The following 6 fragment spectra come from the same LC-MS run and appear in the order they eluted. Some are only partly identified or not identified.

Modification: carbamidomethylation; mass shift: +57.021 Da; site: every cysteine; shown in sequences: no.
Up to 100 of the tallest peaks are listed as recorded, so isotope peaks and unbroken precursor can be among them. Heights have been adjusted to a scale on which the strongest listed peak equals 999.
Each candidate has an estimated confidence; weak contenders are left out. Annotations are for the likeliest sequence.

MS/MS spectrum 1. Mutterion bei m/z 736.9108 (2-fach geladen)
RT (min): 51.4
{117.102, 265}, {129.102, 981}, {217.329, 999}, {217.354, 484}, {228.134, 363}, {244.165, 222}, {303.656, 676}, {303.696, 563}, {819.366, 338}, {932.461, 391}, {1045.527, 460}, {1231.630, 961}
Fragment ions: y7 = 819.366 | y8 = 932.461 | y9 = 1045.527 | y11 = 1231.630
Likeliest peptide: KISVLLASEEPMR
Estimated probability: 0.90
Matched intensity: 32%; Bond coverage: 4 of 12; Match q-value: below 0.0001; Stretches of unproven order: K1-I2, S3-V4, A7-R13

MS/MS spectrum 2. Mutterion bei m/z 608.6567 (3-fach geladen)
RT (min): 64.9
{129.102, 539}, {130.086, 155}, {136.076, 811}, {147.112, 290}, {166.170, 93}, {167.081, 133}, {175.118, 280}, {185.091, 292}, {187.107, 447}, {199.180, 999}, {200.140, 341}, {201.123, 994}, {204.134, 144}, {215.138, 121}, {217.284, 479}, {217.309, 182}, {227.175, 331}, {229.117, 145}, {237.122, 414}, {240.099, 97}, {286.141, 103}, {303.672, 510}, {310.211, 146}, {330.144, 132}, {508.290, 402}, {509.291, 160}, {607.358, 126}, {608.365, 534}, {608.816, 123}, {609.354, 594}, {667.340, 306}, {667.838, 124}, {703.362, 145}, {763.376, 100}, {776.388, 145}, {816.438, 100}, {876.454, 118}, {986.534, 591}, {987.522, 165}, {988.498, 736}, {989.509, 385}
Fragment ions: y1 = 147.112 | y6 = 776.388 | y8 = 986.534 | y11^2 = 667.340 | b2 = 227.175 | y1-H2O = 129.102 | y1-NH3 = 130.086 | b3-H2O = 310.211 | a2 = 199.180 | imm Y = 136.076 | y11^2 isotope = 667.838
Likeliest peptide: LITYPSYPLHTYVEK
Estimated probability: 0.90
Matched intensity: 34%; Bond coverage: 5 of 14; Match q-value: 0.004; Stretches of unproven order: T3-Y4, P5-Y7, P8-L9, H10-E14

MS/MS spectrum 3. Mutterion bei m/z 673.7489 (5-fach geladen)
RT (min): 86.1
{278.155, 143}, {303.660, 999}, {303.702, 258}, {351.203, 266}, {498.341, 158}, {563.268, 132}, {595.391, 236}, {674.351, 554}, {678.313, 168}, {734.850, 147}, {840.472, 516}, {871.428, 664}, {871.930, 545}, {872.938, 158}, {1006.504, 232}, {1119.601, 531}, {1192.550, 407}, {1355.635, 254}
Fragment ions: y2 = 278.155 | y10 = 1192.550 | y11 = 1355.635 | y11^2 = 678.313 | y12^2 = 734.850 | y15^2 = 871.428 | b7 = 840.472 | y15^2 isotope = 871.930
Likeliest peptide: LDIQKLELGQGNNSIATTLYASSQKEHFMK
Estimated probability: 0.60

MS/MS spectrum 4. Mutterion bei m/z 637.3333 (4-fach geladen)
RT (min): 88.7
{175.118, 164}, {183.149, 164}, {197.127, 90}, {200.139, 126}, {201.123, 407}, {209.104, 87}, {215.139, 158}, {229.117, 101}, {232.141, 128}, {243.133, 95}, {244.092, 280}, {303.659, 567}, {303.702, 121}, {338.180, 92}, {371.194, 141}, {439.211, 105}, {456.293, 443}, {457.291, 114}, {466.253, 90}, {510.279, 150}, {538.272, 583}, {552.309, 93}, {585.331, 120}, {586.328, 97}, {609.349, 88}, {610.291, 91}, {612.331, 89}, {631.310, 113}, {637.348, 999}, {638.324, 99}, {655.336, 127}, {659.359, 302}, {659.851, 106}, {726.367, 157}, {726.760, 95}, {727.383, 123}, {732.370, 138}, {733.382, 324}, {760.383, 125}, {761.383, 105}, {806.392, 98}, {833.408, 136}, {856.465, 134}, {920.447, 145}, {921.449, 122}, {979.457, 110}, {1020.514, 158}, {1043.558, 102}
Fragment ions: y8 = 979.457 | y11^2 = 659.359 | b2 = 243.133 | b3 = 371.194 | b6 = 655.336 | b7 = 726.367 | y7-NH3 = 833.408 | a2 = 215.139
Likeliest peptide: IEQVNAALDQFPLKEQISLM(ox)DK
Estimated probability: 0.90
Matched intensity: 14%; Bond coverage: 6 of 21; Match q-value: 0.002; Stretches of unproven order: I1-E2, V4-A6, L8-F11, P12-K14, E15-K22
Probable co-eluting peptide: SLYGLNLQVSTM(ox)EPALR (3+, m/z 636.67): y1 = 175.118 | b2 = 201.123 | y4 = 456.293 | y5 = 585.331 | y6 = 732.370 | y8 = 920.447

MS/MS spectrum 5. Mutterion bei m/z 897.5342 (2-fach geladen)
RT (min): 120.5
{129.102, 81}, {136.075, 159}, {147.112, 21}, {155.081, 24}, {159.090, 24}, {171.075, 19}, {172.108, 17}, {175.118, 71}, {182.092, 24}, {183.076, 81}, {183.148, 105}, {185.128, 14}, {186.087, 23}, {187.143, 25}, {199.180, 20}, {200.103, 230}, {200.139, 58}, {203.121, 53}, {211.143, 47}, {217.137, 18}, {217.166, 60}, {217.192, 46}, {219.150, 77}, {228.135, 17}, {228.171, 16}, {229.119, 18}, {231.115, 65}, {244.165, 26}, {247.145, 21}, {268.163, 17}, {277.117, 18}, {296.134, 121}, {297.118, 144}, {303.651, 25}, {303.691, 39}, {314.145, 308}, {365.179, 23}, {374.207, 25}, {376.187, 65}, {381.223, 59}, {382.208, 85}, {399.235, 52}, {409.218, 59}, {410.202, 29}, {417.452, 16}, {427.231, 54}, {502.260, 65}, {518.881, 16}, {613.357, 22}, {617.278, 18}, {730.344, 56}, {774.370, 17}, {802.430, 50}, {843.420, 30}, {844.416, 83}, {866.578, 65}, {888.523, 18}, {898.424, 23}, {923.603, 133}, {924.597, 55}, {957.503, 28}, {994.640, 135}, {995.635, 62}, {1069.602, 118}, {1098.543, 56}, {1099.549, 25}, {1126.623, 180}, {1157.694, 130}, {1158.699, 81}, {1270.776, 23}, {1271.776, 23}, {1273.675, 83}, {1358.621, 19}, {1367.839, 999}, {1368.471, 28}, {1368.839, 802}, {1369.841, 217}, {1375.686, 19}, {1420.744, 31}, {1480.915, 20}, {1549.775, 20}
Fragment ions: y1 = 175.118 | y8 = 866.578 | y9 = 923.603 | y10 = 994.640 | y11 = 1157.694 | y12 = 1270.776 | y13 = 1367.839 | y14 = 1480.915 | b2 = 200.103 | b3 = 314.145 | b4 = 427.231 | b2-H2O = 182.092 | b2-NH3 = 183.076 | b3-H2O = 296.134 | b3-NH3 = 297.118 | b4-H2O = 409.218 | b4-NH3 = 410.202 | a2 = 172.108 | a4 = 399.235 | precursor-H2O^2 = 888.523 | internal GP = 155.081 | internal IP-CO = 183.148 | internal LA = 185.128 | internal AN = 186.087 | internal NI-CO = 200.139 | internal IP = 211.143 | internal NI = 228.135 | internal GPL = 268.163 | internal PIY = 374.207 | imm Y = 136.075 | y10 isotope = 995.635 | y11 isotope = 1158.699 | y12 isotope = 1271.776 | y13 isotope = 1368.839 | y13 2nd isotope = 1369.841
Likeliest peptide: QANIPIYAGPLALALIR
Estimated probability: 0.99
Matched intensity: 69%; Bond coverage: 9 of 16; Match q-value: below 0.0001; Stretches of unproven order: Q1-A2, P10-I16

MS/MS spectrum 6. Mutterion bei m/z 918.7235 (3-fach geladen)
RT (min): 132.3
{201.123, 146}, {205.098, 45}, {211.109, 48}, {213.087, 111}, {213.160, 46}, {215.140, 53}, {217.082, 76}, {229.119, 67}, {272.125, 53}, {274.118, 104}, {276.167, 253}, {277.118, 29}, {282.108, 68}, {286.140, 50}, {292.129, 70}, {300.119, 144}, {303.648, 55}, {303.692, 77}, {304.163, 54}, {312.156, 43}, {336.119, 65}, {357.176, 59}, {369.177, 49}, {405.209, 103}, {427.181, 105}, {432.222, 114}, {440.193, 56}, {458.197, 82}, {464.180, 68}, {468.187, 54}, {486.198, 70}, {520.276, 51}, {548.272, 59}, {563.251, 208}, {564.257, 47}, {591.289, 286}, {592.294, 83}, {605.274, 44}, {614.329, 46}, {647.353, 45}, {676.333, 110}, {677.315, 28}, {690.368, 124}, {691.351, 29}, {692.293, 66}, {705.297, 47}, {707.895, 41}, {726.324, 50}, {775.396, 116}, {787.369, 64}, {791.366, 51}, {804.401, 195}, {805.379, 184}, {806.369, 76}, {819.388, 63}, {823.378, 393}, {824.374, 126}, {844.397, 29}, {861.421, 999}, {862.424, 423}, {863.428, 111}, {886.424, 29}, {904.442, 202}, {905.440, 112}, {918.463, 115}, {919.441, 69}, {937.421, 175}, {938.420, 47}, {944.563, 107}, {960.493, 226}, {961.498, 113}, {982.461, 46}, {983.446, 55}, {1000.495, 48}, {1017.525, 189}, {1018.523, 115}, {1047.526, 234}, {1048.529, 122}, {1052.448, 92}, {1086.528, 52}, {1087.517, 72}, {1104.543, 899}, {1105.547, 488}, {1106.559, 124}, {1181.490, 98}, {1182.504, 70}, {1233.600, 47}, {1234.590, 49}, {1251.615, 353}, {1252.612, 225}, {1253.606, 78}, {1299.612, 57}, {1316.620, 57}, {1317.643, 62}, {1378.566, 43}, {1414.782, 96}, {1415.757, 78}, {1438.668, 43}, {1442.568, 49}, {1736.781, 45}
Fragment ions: y2 = 304.163 | y3 = 432.222 | y5 = 726.324 | y6 = 823.378 | y7 = 937.421 | y8 = 1052.448 | y9 = 1181.490 | y11 = 1442.568 | b2 = 229.119 | y11-CH4SO = 1378.566 | b2-H2O = 211.109 | b3-H2O = 312.156 | b4-H2O = 427.181 | b6-H2O = 705.297 | a2 = 201.123 | y6 isotope = 824.374 | y7 isotope = 938.420
Likeliest peptide: EVTDMFVTLFENM(ox)EDNPYMQER
Estimated probability: 0.90
Matched intensity: 14%; Bond coverage: 9 of 21; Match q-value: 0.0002; Stretches of unproven order: E1-V2, T3-E11, N12-M13, Y18-M19, E21-R22
Probable co-eluting peptide: IVDGYQVELPDSWFGSVGNVWETR (3+, m/z 918.44): b2 = 213.160 | y2 = 276.167 | y3 = 405.209 | b5 = 548.272 | y4 = 591.289 | b6 = 676.333 | b7 = 775.396 | y6 = 804.401 | y7 = 861.421 | b8 = 904.442 | y8 = 960.493 | b9 = 1017.525 | y9 = 1047.526 | y10 = 1104.543 | y11 = 1251.615

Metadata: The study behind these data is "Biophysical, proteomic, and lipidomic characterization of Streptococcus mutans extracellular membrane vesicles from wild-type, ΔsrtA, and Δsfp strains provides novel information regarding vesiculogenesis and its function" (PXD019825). The biological source of the sample is Streptococcus mutans serotype C. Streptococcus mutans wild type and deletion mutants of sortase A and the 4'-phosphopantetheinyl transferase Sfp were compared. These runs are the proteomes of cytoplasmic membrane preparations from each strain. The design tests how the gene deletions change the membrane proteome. Recorded for this sample: material: cytoplasmic membrane; medium: Terleckyj defined medium; genotype: wild type. The peptides result from digestion with trypsin. Instrument: Q Exactive HF.